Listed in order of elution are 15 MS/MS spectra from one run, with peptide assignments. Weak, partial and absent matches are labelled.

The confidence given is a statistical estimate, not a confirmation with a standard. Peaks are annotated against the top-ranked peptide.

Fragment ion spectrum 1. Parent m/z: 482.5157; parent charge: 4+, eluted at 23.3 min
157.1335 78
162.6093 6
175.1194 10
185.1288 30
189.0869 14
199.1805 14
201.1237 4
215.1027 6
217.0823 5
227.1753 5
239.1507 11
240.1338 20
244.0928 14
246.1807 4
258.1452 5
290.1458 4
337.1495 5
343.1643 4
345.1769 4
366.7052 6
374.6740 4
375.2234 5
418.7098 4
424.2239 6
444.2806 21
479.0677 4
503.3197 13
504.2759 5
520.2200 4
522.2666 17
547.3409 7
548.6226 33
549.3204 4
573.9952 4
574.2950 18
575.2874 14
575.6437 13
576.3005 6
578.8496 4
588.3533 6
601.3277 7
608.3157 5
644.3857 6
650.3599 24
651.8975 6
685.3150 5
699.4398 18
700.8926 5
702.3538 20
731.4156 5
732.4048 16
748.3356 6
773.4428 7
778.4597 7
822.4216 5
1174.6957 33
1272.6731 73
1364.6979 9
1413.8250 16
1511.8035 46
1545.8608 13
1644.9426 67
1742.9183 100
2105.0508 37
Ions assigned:
y15 1742.92
a2 157.13
y11 1272.67
y15-H3PO4 1644.94
y13-NH3 1511.80
y14+++ 548.62
y11-H3PO4 1174.70
b2 185.13
y6-H3PO4 650.36
y4 444.28
internal-DQ 244.09
y14-H3PO4 1545.86
y7-H3PO4 778.46
y14-H3PO4++ 773.44
y6 748.34
y12-H3PO4++ 651.90
internal-VD 215.10
y12++ 700.89
y14++ 822.42
internal-TV 201.12
y2 246.18
y6++ 374.67
Matches: {"ALVDQKPSVIKHS(ph)PTVK": "secure"}
Elemental formula: C83H144N23O27P | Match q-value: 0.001 | From protein: MAP kinase-activating death domain protein (madd, A0A6P6PR78) | Residues: 923-939 | Measured neutral mass: 1926.034 Da

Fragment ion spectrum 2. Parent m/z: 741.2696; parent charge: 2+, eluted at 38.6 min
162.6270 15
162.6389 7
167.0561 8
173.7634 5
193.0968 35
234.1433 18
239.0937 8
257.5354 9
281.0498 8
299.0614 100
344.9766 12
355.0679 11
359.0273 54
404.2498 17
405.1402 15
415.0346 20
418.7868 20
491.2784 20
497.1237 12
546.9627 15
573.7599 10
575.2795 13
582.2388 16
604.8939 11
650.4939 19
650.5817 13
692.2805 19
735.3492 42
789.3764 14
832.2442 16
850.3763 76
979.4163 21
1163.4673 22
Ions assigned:
y8 850.38
y7 735.35
a2 193.10
y11-H3PO4 1163.47
y9 979.42
y5 491.28
precursor-H3PO4++ 692.28
y2 234.14
y4 404.25
y11-H3PO4++ 582.24
b4-H3PO4 405.14
Matches: {"GYS(ph)DEDDESGLSK": "secure"}
Elemental formula: C56H85N14O31P | Measured neutral mass: 1480.525 Da

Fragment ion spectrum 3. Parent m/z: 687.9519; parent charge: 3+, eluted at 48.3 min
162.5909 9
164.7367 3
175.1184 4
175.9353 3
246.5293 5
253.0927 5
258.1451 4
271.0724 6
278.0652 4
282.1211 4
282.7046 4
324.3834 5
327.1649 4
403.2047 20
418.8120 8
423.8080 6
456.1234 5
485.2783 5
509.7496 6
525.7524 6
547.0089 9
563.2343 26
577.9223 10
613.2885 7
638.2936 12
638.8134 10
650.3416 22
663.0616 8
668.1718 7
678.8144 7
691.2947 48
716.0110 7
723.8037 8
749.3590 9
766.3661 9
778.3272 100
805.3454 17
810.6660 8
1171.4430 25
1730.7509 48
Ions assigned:
y9 778.33
y8 691.29
y6 563.23
b10 1171.44
y5 403.20
internal-ISG 258.15
y6++ 282.12
y1 175.12
Matches: {"GMQDSKS(ph)LDEISGAC(cam)GGGGR": "uncertain", "GMQDS(ph)KSLDEISGAC(cam)GGGGR": "uncertain"}
From protein: BLOC-1-related complex subunit 6-like isoform X1 (LOC113093965, A0A6P6P3T1) | Residues: 255-274 | Measured neutral mass: 2060.834 Da

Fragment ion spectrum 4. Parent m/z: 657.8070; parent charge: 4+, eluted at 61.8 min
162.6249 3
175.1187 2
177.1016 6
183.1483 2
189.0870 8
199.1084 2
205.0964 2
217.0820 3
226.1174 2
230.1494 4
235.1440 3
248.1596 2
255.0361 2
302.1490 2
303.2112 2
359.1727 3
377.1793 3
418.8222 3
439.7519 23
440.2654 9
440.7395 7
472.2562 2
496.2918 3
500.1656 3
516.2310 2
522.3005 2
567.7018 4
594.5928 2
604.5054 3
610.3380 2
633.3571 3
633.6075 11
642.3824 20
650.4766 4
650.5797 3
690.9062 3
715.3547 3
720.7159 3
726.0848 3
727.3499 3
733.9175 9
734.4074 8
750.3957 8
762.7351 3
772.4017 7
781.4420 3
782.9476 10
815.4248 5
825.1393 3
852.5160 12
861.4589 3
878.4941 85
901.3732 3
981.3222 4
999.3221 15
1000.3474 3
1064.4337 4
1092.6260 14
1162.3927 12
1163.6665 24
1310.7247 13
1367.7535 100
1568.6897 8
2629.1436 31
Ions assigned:
y12 1367.75
y7 878.49
y10 1163.67
y7++ 439.75
b8 999.32
y9 1092.63
y11 1310.72
b9 1162.39
y3 440.27
y13++ 733.92
a2 189.09
internal-GF-CO 177.10
b8-H2O 981.32
b8++ 500.17
y8++ 496.29
y7-NH3 861.46
internal-GFAT 377.18
y6 781.44
b2 217.08
internal-GF 205.10
y2 303.21
Matches: {"SEDS(ph)EDKQYVGFATLPNQVHRK": "probable"}
Elemental formula: C110H171N32O41P | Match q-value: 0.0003 | From protein: Septin (LOC113052760, A0A6P6KND6) | Residues: 14-35 | Measured neutral mass: 2627.199 Da

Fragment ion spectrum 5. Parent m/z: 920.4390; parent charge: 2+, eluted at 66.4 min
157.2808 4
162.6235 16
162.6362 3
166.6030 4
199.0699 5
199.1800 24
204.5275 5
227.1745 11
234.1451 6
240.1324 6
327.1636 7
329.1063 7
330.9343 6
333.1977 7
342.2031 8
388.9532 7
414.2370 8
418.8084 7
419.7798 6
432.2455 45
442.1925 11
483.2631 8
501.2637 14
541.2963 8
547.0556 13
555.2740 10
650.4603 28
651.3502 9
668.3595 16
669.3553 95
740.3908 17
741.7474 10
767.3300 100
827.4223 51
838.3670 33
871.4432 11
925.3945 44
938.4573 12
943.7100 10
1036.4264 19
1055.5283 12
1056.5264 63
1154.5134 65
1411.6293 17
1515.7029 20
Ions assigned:
y7 767.33
y7-H3PO4 669.36
y11 1154.51
b11-NH3 1056.53
y9-H3PO4 827.42
y4 432.25
y9 925.39
y8 838.37
a2 199.18
y16-H3PO4 1515.70
y10-NH3 1036.43
y8-H3PO4 740.39
y14 1411.63
b7-H2O 668.36
y5-H3PO4 501.26
b11-H2O 1055.53
precursor-H3PO4++ 871.44
b2 227.17
b6-H2O 555.27
b3 342.20
y4-H2O 414.24
internal-SAPA 327.16
y2 234.15
internal-APA 240.13
Matches: {"ILDSGSLTQSAPAS(ph)PTSK": "secure"}
Elemental formula: C74H127N20O32P | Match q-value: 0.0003 | From protein: Regulatory-associated protein of mTOR (rptor, A0A6P6MWM2) | Residues: 850-867 | Measured neutral mass: 1838.863 Da

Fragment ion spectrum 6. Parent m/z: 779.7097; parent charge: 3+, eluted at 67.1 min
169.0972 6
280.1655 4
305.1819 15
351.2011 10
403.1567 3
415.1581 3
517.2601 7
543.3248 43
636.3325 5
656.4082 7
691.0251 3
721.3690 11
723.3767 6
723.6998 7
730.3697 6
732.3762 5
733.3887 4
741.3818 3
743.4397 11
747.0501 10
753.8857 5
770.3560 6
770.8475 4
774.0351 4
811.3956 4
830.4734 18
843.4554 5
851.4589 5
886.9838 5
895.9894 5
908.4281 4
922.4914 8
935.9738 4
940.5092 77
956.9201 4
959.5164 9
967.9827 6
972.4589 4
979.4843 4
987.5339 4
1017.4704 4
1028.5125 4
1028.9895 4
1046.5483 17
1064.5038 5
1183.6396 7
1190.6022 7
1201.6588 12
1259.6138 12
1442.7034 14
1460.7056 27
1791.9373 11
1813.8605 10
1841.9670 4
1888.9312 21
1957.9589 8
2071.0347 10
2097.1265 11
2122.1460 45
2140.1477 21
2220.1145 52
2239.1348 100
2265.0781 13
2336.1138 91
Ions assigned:
y9 940.51
y18 1888.93
y3 305.18
b4-H3PO4 351.20
precursor-H3PO4+++ 747.05
y20-H3PO4 2071.03
y19-H3PO4 1957.96
y9-H2O 922.49
y5 517.26
b2 169.10
b19-H3PO4++ 967.98
y14++ 753.89
y8 843.46
internal-PPKTPD 636.33
y18-H3PO4++ 895.99
y19-H3PO4++ 979.48
b8-H3PO4 733.39
precursor-NH3+++ 774.04
y18-H2O++ 935.97
y15++ 811.40
Matches: {"APIS(ph)PGLDVKGTT(ph)PPKTPDTGK": "favoured", "APIS(ph)PGLDVKGT(ph)TPPKTPDTGK": "outside chance"}
Measured neutral mass: 2336.107 Da

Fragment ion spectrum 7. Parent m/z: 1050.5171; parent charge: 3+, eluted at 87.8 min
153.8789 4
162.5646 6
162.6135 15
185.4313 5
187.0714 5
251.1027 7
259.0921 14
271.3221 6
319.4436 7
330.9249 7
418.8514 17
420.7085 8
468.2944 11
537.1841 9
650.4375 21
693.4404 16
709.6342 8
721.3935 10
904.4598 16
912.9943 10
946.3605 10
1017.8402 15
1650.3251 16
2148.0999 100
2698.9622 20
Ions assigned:
y21 2148.10
y6 693.44
b10-H3PO4 904.46
y4 468.29
b7 721.39
Matches: {"GTLIHQAGGS(ph)PPMPGASSSSLTNEVPKPPVR": "outside chance", "GTLIHQAGGSPPMPGASSSS(ph)LTNEVPKPPVR": "outside chance", "GTLIHQAGGSPPMPGASSS(ph)SLTNEVPKPPVR": "outside chance", "GTLIHQAGGSPPMPGASS(ph)SSLTNEVPKPPVR": "outside chance"}
Measured neutral mass: 3148.529 Da

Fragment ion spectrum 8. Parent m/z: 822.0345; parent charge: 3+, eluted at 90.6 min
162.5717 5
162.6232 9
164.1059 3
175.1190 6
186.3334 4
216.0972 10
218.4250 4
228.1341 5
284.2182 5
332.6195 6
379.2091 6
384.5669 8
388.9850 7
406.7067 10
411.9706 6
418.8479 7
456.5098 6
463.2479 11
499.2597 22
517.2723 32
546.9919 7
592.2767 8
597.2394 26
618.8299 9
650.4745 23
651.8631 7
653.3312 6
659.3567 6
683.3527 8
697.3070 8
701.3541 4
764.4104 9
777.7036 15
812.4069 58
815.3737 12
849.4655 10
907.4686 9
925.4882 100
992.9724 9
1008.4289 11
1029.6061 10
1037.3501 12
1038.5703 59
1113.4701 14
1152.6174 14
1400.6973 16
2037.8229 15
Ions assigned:
b9 925.49
b10 1038.57
b8 812.41
y5 597.24
y5-H3PO4 499.26
b11 1152.62
b9++ 463.25
internal-NT 216.10
b8++ 406.71
y1 175.12
b4 379.21
internal-LN 228.13
y7-H3PO4 701.35
Matches: {"VAAHTANFLLNTSS(ph)GTTTPASS(ph)R": "outside chance", "VAAHTANFLLNTSS(ph)GTTTPAS(ph)SR": "outside chance", "VAAHTANFLLNTS(ph)SGTTTPASS(ph)R": "outside chance", "VAAHTANFLLNTS(ph)SGTTTPAS(ph)SR": "outside chance"}
Measured neutral mass: 2463.082 Da

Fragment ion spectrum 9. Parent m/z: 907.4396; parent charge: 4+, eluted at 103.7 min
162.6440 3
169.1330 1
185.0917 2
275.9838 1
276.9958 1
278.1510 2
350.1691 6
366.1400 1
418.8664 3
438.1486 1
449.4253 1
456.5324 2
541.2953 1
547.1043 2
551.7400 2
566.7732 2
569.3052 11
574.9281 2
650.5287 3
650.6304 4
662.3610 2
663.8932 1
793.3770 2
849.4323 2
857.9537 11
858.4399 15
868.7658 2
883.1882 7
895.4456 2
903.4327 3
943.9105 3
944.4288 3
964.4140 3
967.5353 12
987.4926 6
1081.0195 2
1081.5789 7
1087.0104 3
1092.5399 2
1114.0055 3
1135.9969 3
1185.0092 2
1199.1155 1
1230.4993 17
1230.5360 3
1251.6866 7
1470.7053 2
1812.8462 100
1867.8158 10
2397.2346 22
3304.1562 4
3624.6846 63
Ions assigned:
y23 2397.23
b10 1230.50
y8 967.54
b5-H3PO4 569.31
y9 1081.58
y11 1251.69
y28+++ 987.49
b17++ 943.91
b8 964.41
b21-H2O++ 1114.01
y21-NH3++ 1092.54
y2 278.15
b10-H3PO4++ 566.77
y23++ 1199.12
y9++ 541.30
Matches: {"LRSET(ph)PAEHEPVSASSQIASSMGINPHTLQIMK": "favoured", "LRS(ph)ETPAEHEPVSASSQIASSMGINPHTLQIMK": "outside chance"}
From protein: Nuclear pore complex protein Nup98-Nup96 (nup98, A0A6P6IUT6) | Residues: 970-1002 | Measured neutral mass: 3625.729 Da

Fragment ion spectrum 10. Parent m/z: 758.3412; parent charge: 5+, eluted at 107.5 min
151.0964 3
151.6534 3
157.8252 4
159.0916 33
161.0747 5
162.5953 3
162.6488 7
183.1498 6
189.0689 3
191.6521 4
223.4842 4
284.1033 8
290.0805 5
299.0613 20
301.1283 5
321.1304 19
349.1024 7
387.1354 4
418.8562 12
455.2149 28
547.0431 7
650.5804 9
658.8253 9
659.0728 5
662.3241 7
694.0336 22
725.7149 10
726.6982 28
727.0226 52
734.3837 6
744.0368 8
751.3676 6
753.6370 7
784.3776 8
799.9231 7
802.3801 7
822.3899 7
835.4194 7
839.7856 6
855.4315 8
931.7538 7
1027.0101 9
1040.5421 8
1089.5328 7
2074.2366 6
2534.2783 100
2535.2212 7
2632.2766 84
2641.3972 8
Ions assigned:
y22-H3PO4 2534.28
y22 2632.28
imm. W 159.09
y18+++ 726.70
internal-PLED 455.21
y18-H3PO4++ 1040.54
y14++ 855.43
b3 349.10
y18++ 1089.53
y21 2535.22
a2 161.07
internal-C(cam)E 290.08
internal-WN 301.13
b2 189.07
Matches: {"GMC(cam)EQSYWNPLEDPPHHSPLDELLRHS(ph)PHTK": "outside chance", "GMC(cam)EQSYWNPLEDPPHHS(ph)PLDELLRHSPHTK": "outside chance", "GMC(cam)EQSYWNPLEDPPHHSPLDELLRHSPHT(ph)K": "outside chance"}
Measured neutral mass: 3786.670 Da

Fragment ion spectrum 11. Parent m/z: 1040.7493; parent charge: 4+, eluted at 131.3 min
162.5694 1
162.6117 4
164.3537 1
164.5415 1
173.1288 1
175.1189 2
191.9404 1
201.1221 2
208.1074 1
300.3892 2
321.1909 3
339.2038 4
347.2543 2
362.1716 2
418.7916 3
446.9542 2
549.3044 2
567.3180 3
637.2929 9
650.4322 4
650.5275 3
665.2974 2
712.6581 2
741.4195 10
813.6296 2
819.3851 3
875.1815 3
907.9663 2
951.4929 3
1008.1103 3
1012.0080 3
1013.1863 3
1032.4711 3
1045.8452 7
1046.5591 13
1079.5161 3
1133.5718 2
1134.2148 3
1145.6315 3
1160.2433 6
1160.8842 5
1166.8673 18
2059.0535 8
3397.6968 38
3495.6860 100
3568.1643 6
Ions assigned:
y33 3495.69
y33-H3PO4 3397.70
y10 1046.56
y7 741.42
a6 637.29
y20 2059.05
y11 1145.63
b21-H3PO4++ 1079.52
b6-H3PO4 567.32
internal-PYT 362.17
b2 201.12
b6 665.30
y1 175.12
a2 173.13
Matches: {"TVS(ph)SPIPYTPSPSSSRPIS(ph)PGLSYASHTVGFTPPATLSR": "outside chance", "TVS(ph)SPIPYTPS(ph)PSSSRPISPGLSYASHTVGFTPPATLSR": "outside chance", "TVS(ph)SPIPYT(ph)PSPSSSRPISPGLSYASHTVGFTPPATLSR": "outside chance"}
Measured neutral mass: 4158.968 Da

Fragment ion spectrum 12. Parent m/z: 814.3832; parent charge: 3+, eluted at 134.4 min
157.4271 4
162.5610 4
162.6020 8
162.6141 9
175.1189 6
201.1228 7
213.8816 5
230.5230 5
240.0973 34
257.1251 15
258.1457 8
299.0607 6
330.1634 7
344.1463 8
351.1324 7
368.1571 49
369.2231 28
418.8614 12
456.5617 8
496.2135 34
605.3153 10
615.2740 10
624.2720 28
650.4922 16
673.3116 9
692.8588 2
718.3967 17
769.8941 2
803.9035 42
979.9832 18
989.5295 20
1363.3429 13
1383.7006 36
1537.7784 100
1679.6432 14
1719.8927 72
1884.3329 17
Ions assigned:
y14 1537.78
y16-H3PO4 1719.89
b3 368.16
y15-H3PO4++ 803.90
y12 1383.70
b4 496.21
b2 240.10
b5 624.27
y6 718.40
internal-QQ 257.13
y5 605.32
y2-H2O 258.15
internal-ISE 330.16
b3-NH3 351.13
internal-IS 201.12
Matches: {"(pyro)-QQQQQLS(ph)PGHQESAIISELEK": "probable"}
Elemental formula: C100H162N29O40P | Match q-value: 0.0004 | From protein: Cytoplasmic polyadenylation element-binding protein 4-like isoform X1 (LOC113063880, A0A6P6LZY4) | Residues: 95-115 | Measured neutral mass: 2440.128 Da

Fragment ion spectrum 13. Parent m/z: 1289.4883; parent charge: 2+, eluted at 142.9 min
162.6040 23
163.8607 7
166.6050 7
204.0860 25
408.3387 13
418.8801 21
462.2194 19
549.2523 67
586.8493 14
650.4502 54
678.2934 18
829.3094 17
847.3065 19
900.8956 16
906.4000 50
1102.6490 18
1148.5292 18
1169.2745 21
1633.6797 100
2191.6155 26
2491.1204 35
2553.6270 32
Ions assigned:
y14-H3PO4 1633.68
y5 549.25
y8 906.40
b7 847.31
y4 462.22
y10 1148.53
y6 678.29
b7-H2O 829.31
Matches: {"TEDGEWEWS(ph)DDELDLESEEGK": "probable"}
Elemental formula: C105H149N24O50P | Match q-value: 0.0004 | From protein: non-specific serine/threonine protein kinase (oxsr1a, A0A6P6R4X4) | Residues: 331-351 | Measured neutral mass: 2576.962 Da

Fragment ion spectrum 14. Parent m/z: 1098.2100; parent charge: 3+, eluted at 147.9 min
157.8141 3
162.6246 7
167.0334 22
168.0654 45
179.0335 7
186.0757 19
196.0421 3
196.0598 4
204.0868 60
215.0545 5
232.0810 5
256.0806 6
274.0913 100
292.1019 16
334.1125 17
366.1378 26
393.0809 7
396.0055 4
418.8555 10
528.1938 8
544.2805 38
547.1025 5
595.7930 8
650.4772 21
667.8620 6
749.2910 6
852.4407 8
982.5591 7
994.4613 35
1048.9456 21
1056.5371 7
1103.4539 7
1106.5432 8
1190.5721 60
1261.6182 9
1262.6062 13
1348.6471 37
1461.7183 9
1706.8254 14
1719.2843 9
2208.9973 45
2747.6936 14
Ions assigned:
y12 1190.57
y6 544.28
y14 1348.65
y10 994.46
y13 1261.62
y15 1461.72
b8-NH3 852.44
y12++ 595.79
b9 982.56
y22-H3PO4++ 1056.54
Matches: {"LLEQSNALLTPGTS(ph)PTQLSAPVSFSEPGTGGR": "uncertain", "LLEQSNALLT(ph)PGTSPTQLSAPVSFSEPGTGGR": "outside chance", "LLEQSNALLTPGT(ph)SPTQLSAPVSFSEPGTGGR": "outside chance", "LLEQSNALLTPGTSPT(ph)QLSAPVSFSEPGTGGR": "outside chance"}
From protein: Protein bassoon isoform X1 (LOC113107796, A0A6P6PZR4) | Residues: 1346-1377 | Measured neutral mass: 3291.608 Da

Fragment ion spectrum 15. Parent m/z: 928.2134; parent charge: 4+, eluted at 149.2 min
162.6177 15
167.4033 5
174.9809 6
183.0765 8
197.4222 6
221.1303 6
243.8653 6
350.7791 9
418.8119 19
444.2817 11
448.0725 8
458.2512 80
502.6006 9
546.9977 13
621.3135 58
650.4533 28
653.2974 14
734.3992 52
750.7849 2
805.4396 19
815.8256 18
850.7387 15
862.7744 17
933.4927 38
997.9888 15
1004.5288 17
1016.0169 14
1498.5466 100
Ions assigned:
y3 458.25
y4 621.31
y5 734.40
y7 933.49
y6 805.44
y8 1004.53
Matches: {"SAFTPATLSGSSPS(ph)PVLGQGEKVEGLQAQALYPWR": "outside chance", "SAFTPATLSGSS(ph)PSPVLGQGEKVEGLQAQALYPWR": "outside chance", "SAFT(ph)PATLSGSSPSPVLGQGEKVEGLQAQALYPWR": "outside chance", "S(ph)AFTPATLSGSSPSPVLGQGEKVEGLQAQALYPWR": "outside chance"}
Measured neutral mass: 3708.824 Da

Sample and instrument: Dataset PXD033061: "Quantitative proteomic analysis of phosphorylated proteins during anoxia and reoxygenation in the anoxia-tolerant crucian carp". Organism: Carassius carassius. The study asks how protein phosphorylation in the brain and liver of the anoxia-tolerant crucian carp changes during anoxia and reoxygenation. Fish were kept 5 days in normoxia, 5 days in anoxia, or 5 days in anoxia followed by 1 day of reoxygenation, and phosphopeptides were quantified label-free. This deposit holds only brain runs. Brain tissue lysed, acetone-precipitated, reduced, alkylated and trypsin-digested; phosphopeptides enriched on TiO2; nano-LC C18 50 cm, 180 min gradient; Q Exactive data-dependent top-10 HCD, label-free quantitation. Sample details: material: brain; extract: phosphopeptides (TiO2 enrichment). Cleavage enzyme: trypsin. The peptides were measured on Q Exactive.